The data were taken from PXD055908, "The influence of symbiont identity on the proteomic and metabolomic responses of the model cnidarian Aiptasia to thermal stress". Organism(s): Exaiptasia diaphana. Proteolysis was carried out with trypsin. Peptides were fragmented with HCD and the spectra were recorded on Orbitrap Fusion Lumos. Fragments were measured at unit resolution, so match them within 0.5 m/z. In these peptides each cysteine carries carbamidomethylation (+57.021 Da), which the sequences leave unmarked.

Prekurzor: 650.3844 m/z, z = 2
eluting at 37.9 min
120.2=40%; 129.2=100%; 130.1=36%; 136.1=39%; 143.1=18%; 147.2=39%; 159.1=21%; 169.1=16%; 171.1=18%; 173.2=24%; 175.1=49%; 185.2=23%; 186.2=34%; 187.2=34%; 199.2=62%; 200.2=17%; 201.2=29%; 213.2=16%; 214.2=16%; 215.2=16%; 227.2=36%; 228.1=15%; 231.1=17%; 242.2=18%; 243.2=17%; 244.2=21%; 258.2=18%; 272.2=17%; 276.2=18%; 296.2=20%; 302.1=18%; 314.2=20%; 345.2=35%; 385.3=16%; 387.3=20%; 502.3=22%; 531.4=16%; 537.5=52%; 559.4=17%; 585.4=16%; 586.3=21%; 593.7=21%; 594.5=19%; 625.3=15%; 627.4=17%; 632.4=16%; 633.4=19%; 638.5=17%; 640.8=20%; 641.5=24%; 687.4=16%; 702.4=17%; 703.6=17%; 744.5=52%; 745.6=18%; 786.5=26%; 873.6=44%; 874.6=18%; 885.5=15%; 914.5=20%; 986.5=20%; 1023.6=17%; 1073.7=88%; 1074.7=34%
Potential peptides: {"IISLEGKVDGLR": "confident, 99%"}
Elemental formula: C57H102N16O18
Precursor mass error: -1.2 ppm
Matched intensity: 36%
Bonds covered: 8 of 11
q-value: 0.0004
Precursor neutral mass: 1298.754 Da
Stretches of unproven order: V8-D9, G10-L11
Fragment matches:
120.2=40% none; 129.2=100% none; 130.1=36% none; 136.1=39% none; 143.1=18% none; 147.2=39% none; 159.1=21% none; 169.1=16% none; 171.1=18% none; 173.2=24% none; 175.1=49% y1; 185.2=23% none; 186.2=34% none; 187.2=34% none; 199.2=62% a2; 200.2=17% none; 201.2=29% none; 213.2=16% none; 214.2=16% none; 215.2=16% none; 227.2=36% b2; 228.1=15% none; 231.1=17% none; 242.2=18% none; 243.2=17% none; 244.2=21% none; 258.2=18% none; 272.2=17% none; 276.2=18% none; 296.2=20% b3-H2O; 302.1=18% none; 314.2=20% b3; 345.2=35% y3; 385.3=16% none; 387.3=20% none; 502.3=22% none; 531.4=16% none; 537.5=52% y10^2+; 559.4=17% y5; 585.4=16% none; 586.3=21% none; 593.7=21% none; 594.5=19% none; 625.3=15% none; 627.4=17% none; 632.4=16% none; 633.4=19% none; 638.5=17% none; 640.8=20% none; 641.5=24% precursor-H2O^2+; 687.4=16% y6; 702.4=17% none; 703.6=17% none; 744.5=52% y7; 745.6=18% y7 M+1; 786.5=26% none; 873.6=44% y8; 874.6=18% y8 M+1; 885.5=15% none; 914.5=20% none; 986.5=20% y9; 1023.6=17% none; 1073.7=88% y10; 1074.7=34% y10 M+1